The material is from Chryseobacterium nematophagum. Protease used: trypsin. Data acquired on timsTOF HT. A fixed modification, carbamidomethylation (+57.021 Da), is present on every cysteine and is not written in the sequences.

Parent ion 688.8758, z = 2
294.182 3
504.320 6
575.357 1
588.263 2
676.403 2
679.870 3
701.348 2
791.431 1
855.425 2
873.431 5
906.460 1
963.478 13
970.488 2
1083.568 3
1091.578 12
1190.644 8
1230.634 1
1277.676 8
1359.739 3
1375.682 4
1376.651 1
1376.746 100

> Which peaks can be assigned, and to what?
294.182  y2+
504.320  y4+
575.357  y5+
676.403  y6+
791.431  y7+
906.460  y8+
963.478  y9+
1091.578  y10+
1190.644  y11+
1277.676  y12+
701.348  b7+
873.431  b9+
970.488  b10+
1083.568  b11+
1230.634  b12+
855.425  b9-H2O+
679.870  precursor-H2O++
1376.746  precursor+

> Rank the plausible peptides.
VSVKGDDTAPIFK, 99%

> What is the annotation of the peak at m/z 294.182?
The ion y2+ accounts for m/z 294.182: the last 2 residues (FK), charge 1+.

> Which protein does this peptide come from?
Glutathione peroxidase (D1631_11380, A0A3M7TFX7), residues 129 to 141 (shared; other genes: 1).